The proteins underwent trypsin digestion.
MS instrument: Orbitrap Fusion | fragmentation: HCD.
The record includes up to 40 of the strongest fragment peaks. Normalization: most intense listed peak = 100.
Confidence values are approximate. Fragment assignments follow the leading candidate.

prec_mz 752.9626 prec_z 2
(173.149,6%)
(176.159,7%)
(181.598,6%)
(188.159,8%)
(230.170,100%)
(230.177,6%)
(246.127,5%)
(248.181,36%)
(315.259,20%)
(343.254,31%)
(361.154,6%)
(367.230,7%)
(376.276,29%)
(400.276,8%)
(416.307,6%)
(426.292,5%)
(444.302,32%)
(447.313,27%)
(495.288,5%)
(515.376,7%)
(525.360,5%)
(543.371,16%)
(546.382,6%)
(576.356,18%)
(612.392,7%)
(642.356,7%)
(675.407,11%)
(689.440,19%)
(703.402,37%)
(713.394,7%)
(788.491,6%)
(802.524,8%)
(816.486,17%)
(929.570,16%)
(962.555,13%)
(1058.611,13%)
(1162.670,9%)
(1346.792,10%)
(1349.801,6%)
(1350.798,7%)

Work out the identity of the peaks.
- tag ion, 230.17
- b4, 703.40
- b2, 444.30
- b1, 343.25
- y1, 376.28
- y2, 447.31
- a1, 315.26
- y4, 689.44
- y3, 576.36
- b5, 816.49
- b3, 543.37
- b6, 929.57
- y6, 962.56
- b7, 1058.61
- a4, 675.41
- y8, 1162.67
- y5, 802.52
- a3, 515.38
- int. TVC[Carbamidomethyl], 361.15
- a2, 416.31
- a5, 788.49
- b3-H2O, 525.36
- b2-H2O, 426.29

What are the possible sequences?
[TMT6plex]-LTVC[Carbamidomethyl]ILEAK[TMT6plex], probability 0.99